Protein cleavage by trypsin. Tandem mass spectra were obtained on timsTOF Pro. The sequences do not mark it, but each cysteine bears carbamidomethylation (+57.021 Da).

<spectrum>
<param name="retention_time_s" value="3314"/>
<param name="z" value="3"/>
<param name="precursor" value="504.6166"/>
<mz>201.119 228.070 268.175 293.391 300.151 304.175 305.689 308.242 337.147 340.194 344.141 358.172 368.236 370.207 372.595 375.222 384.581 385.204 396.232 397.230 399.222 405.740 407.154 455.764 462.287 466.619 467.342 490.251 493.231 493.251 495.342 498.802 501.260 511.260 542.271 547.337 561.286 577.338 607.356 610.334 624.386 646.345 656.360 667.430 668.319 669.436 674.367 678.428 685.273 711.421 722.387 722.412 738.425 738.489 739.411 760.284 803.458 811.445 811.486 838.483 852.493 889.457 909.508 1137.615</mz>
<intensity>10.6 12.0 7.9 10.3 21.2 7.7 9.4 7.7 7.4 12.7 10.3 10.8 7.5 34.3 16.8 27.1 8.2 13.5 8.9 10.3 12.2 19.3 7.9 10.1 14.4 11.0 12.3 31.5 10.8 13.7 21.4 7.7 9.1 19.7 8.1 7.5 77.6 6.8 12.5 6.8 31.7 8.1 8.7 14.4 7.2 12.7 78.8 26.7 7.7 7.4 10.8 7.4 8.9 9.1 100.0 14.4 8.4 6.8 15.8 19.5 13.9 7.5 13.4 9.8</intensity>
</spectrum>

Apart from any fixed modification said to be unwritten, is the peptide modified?
No, there is none to report.

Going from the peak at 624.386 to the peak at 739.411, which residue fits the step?
Difference 115.025, in line with aspartate (D) (residue mass 115.027).

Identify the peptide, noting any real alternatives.
RKPLEDVLADLDK [99%]

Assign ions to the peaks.
ion	m/z
b2-NH3	268.175
b6++	370.207
y3	375.222
int(DVLA)	399.222
a4	467.342
y4	490.251
b4	495.342
y5	561.286
b5-NH3	607.356
b5	624.386
y6-H2O	656.360
y6	674.367
b6-NH3	722.387
b6	739.411
b7	838.483
b10	1137.615

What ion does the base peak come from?
m/z 739.411: b6, the first 6 residues (RKPLED), charge 1+.

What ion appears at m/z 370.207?
The m/z 370.207 peak is b6++, meaning the first 6 residues (RKPLED), charge 2+.

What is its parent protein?
C3/C5 convertase (LOC106563698, A0A1S3L2E5, Salmo salar), residues 324 to 336.

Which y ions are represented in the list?
y3, y4, y5 and y6.